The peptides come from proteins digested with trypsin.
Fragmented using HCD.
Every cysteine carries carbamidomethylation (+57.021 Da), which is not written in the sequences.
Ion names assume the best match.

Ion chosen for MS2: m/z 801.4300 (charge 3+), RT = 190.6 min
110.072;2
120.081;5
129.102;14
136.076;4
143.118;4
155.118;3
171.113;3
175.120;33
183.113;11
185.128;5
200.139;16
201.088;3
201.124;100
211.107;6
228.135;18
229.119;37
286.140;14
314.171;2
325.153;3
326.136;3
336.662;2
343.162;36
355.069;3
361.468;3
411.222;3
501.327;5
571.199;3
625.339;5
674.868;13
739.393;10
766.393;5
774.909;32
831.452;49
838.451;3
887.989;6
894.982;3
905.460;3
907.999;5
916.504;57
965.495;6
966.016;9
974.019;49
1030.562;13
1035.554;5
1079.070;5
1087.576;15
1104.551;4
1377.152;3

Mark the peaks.
136.076 → immonium Y
143.118 → internal-GI-CO
171.113 → internal-GI
175.120 → y1
185.128 → internal-IA
200.139 → internal-KA
201.088 → internal-AE
201.124 → a2
211.107 → b2-H2O
228.135 → internal-LN
229.119 → b2
286.140 → internal-LDG
314.171 → internal-IAE
325.153 → b3-H2O
326.136 → b3-NH3
343.162 → b3
501.327 → y4
625.339 → y10^2
674.868 → y11^2
739.393 → y12^2
766.393 → y13-NH3^2
774.909 → y13^2
831.452 → y14^2
887.989 → y15^2
905.460 → y7-NH3
907.999 → y16-NH3^2
916.504 → y16^2
965.495 → y17-NH3^2
974.019 → y17^2
1030.562 → y18^2
1079.070 → y19-NH3^2
1087.576 → y19^2
1104.551 → y9-NH3

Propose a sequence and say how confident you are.
DLNLDGIIAEVKAQYEEVARR, probability 99%

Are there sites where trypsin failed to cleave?
The peptide has 2, after K12 and R20.

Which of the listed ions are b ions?
b2 and b3.